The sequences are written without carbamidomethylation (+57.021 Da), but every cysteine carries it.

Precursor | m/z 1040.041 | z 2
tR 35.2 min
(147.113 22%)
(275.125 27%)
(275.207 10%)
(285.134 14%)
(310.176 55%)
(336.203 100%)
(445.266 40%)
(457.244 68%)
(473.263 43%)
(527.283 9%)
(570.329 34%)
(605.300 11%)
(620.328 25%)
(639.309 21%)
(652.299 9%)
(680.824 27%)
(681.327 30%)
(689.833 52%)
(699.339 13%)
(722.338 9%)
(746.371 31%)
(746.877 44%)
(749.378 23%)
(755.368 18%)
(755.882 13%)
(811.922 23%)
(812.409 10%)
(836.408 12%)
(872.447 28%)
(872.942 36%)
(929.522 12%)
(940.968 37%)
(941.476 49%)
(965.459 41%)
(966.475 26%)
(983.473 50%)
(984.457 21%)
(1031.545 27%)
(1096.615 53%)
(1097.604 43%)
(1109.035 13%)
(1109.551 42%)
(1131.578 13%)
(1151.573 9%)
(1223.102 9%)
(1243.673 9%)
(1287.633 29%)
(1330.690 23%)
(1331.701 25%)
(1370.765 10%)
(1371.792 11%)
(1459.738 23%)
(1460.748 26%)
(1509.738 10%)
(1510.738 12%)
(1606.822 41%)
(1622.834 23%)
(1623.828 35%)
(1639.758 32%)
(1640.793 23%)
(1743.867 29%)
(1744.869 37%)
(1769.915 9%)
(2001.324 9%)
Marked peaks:
147.113 → y1
310.176 → y2
457.244 → y3
570.329 → y4
1096.615 → y10
1243.673 → y11
1330.690 → y12
1459.738 → y13
1606.822 → y14
1743.867 → y15
872.447 → y15^2
940.968 → y16^2
336.203 → b3
473.263 → b4
620.328 → b5
749.378 → b6
836.408 → b7
983.473 → b8
1151.573 → b10
1509.738 → b14
755.368 → b14^2
1622.834 → b15
811.922 → b15^2
1769.915 → b16
965.459 → b8-H2O
639.309 → b12-H2O^2
689.833 → b13-H2O^2
746.371 → b14-H2O^2
445.266 → a4
1031.545 → p-NH3^2
275.125 → internal-HH
285.134 → internal-HF
527.283 → internal-PAGSTL
746.877 → b14-H2O^2 isotope
872.942 → y15^2 isotope
941.476 → y16^2 isotope
1331.701 → y12 isotope
1460.748 → y13 isotope
1510.738 → b14 isotope
1623.828 → b15 isotope
1744.869 → y15 isotope
Best candidate: VVHHFESFPAGSTLIFYK (0.99)
Chemical formula: C101H143N23O25
Monoisotopic mass: 2078.0625 Da
Explained intensity: 75%
Bonds covered: 12 of 17
Protein match: Torsin-1A-interacting protein 2 (TOR1AIP2, Q8NFQ8)
Protein positions: 363-380
Protein's organism: Homo sapiens
Measured neutral mass: 2078.067 Da

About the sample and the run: Derived from Homo sapiens. These are HCD spectra.